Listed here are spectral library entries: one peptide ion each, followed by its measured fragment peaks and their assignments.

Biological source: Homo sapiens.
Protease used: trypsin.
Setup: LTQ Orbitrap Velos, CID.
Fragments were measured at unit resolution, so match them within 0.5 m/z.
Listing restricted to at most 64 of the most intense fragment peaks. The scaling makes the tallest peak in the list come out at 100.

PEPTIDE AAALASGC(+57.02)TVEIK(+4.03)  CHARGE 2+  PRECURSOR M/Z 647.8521
327.25 | 14.64 [b4]
375.40 | 18.03
398.35 | 15.60
457.33 | 16.03
467.29 | 18.03 [b6-18]
485.19 | 49.41 [b6]
492.17 | 16.83 [y4]
503.13 | 20.57
528.36 | 14.87
532.23 | 24.00
536.22 | 18.52
542.28 | 25.49 [b7]
554.75 | 17.57
568.02 | 68.51
568.90 | 42.60
574.36 | 25.20
583.29 | 22.96
584.25 | 17.09
585.20 | 18.41
593.98 | 35.18
595.10 | 31.81
598.06 | 22.90
599.82 | 15.95
601.16 | 16.00
602.21 | 26.34
603.26 | 21.69
604.53 | 26.34
606.02 | 40.14
607.11 | 53.81
612.41 | 55.71 [y12(2+)]
613.57 | 16.97
614.47 | 24.73
615.59 | 26.51
616.20 | 16.06
617.26 | 32.03
618.43 | 37.43
619.42 | 14.82
620.30 | 17.60
621.39 | 16.10
665.77 | 23.27
686.10 | 14.26
689.55 | 22.53
717.98 | 14.93
730.64 | 14.37
740.24 | 19.64
748.26 | 18.07
753.44 | 19.48 [y6]
774.45 | 24.83
776.48 | 19.82
787.43 | 14.98
810.40 | 29.42 [y7]
811.38 | 18.27 [y7 iso1]
812.33 | 25.24
822.30 | 16.11
844.30 | 45.34
845.40 | 15.98
896.33 | 16.97
897.40 | 59.67 [y8]
898.28 | 21.92 [y8 iso1]
968.42 | 34.52 [y9]
969.44 | 19.60 [y9 iso1]
987.35 | 31.40
988.34 | 100.00
989.34 | 26.34
Reliability: very strong

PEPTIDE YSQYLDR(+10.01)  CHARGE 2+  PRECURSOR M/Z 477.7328
178.05 | 10.00
185.10 | 19.68 [y1]
223.08 | 23.78 [a2]
251.11 | 17.53 [b2]
300.19 | 19.62 [y2]
337.26 | 15.91
343.77 | 51.17 [y5-18(2+)]
352.71 | 14.25
361.24 | 13.44
379.30 | 9.43
387.26 | 9.88
388.51 | 8.84
393.42 | 13.87
402.80 | 11.21
403.81 | 12.41
412.38 | 9.68
413.22 | 36.82 [y3]
414.09 | 11.24 [y3 iso1]
420.50 | 11.19
427.11 | 12.59
427.98 | 11.47
432.26 | 10.24
435.43 | 9.87
436.30 | 18.09
437.15 | 12.24
440.47 | 8.57
441.45 | 9.69
442.27 | 12.56
442.96 | 14.05
444.00 | 11.53
445.38 | 9.09
446.48 | 14.89
447.36 | 9.08
450.19 | 10.66
451.00 | 15.48
491.35 | 9.80
492.22 | 10.80
513.17 | 10.30
519.17 | 23.63
520.12 | 21.28
555.41 | 19.93
573.28 | 16.30
575.27 | 12.01
576.23 | 100.00 [y4]
577.26 | 18.92 [y4 iso1]
592.33 | 8.86
593.36 | 8.54
600.37 | 11.71
618.24 | 22.64
619.26 | 16.77
658.41 | 8.54
686.27 | 8.64
687.30 | 20.03 [y5-17]
692.28 | 9.66
703.39 | 9.89
704.31 | 65.33 [y5]
705.30 | 20.25 [y5 iso1]
740.35 | 12.05
741.32 | 41.33
742.35 | 13.64
773.34 | 17.32 [y6-18]
791.34 | 39.43 [y6]
792.35 | 10.34 [y6 iso1]
801.30 | 12.92
Reliability: very strong

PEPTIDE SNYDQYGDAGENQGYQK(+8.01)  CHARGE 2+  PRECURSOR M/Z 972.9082
446.23 | 11.16 [y3]
480.27 | 7.93 [b4]
503.21 | 13.37 [y4]
562.28 | 5.91
573.27 | 6.82
631.23 | 12.83 [y5]
719.52 | 8.87
737.33 | 6.80
745.32 | 29.66 [y6]
746.44 | 12.72 [y6 iso1]
753.22 | 6.98 [b6-18]
754.24 | 8.51 [b6-17]
755.25 | 6.56
771.46 | 23.40
791.18 | 7.38
865.30 | 6.88
872.45 | 9.06 [y15(2+)]
873.46 | 8.50
874.48 | 10.40 [y7]
892.51 | 6.56
909.37 | 5.55
914.40 | 5.71 [y8-17]
926.51 | 6.86
928.58 | 7.31
931.39 | 65.53 [y8]
932.35 | 41.89 [y8 iso1]
933.34 | 15.97
937.82 | 10.88
940.12 | 6.60
943.49 | 6.25
944.41 | 7.23
946.83 | 8.50
982.02 | 5.63
997.39 | 9.84 [b9-17]
998.42 | 6.90 [b9-17 iso1]
1002.46 | 48.12 [y9]
1003.48 | 19.06 [y9 iso1]
1004.46 | 5.59
1014.23 | 7.34 [b9]
1015.42 | 6.34
1043.63 | 7.03
1105.58 | 6.76
1117.43 | 23.90 [y10]
1118.39 | 20.06 [y10 iso1]
1140.50 | 7.60
1157.49 | 15.16 [y11-17]
1158.57 | 10.62 [y11-17 iso1]
1174.37 | 100.00 [y11]
1175.49 | 61.77 [y11 iso1]
1176.48 | 13.59
1234.63 | 6.88
1320.40 | 6.16
1337.56 | 52.00 [y12]
1338.55 | 24.37 [y12 iso1]
1339.72 | 16.21
1443.44 | 12.32
1448.61 | 7.26 [y13-17]
1449.59 | 5.86 [y13-17 iso1]
1466.65 | 8.88
1467.50 | 5.42
1580.54 | 6.42 [y14]
1581.67 | 9.33
1582.63 | 7.55
1645.55 | 5.68 [b15-17]
Reliability: very strong

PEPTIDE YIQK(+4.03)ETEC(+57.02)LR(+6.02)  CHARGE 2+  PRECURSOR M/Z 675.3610
243.10 | 6.90
244.11 | 6.53
249.21 | 15.17 [a2]
373.31 | 6.60
405.29 | 9.06 [b3]
454.31 | 16.37 [y3]
486.64 | 7.17
517.71 | 6.51
519.55 | 8.81
528.41 | 74.22
529.14 | 12.10
529.88 | 7.68
538.36 | 7.26
567.21 | 8.03
569.91 | 7.35
574.43 | 6.07
582.19 | 6.01
583.34 | 12.21 [y4]
585.32 | 9.39
591.30 | 11.40
592.09 | 6.24
593.91 | 19.74 [y9(2+)]
599.10 | 6.87
600.20 | 18.01
603.11 | 8.37
611.65 | 7.93
614.23 | 24.51
622.08 | 33.08
623.06 | 100.00
623.98 | 7.48
625.50 | 7.86
629.44 | 8.47
630.66 | 6.75
631.54 | 10.10
632.53 | 7.65
637.76 | 6.48
640.10 | 31.45
641.08 | 9.85
642.27 | 14.48
643.19 | 13.62
644.49 | 9.95
645.40 | 16.10
646.23 | 7.38
648.32 | 21.63 [b5-18]
684.35 | 28.03 [y5]
685.34 | 12.84 [y5 iso1]
776.37 | 6.27
785.59 | 12.37
794.71 | 6.33
795.40 | 17.40 [y6-18]
796.38 | 7.39
813.34 | 54.98 [y6]
814.31 | 33.86 [y6 iso1]
815.42 | 12.39
834.93 | 8.23
906.58 | 6.51
944.65 | 13.17
945.43 | 31.40 [y7]
946.39 | 18.82 [y7 iso1]
1020.52 | 7.28
1055.47 | 6.10 [y8-18]
1056.42 | 11.37 [b8]
1057.52 | 6.62 [b8 iso1]
1073.53 | 20.78 [y8]
Reliability: very strong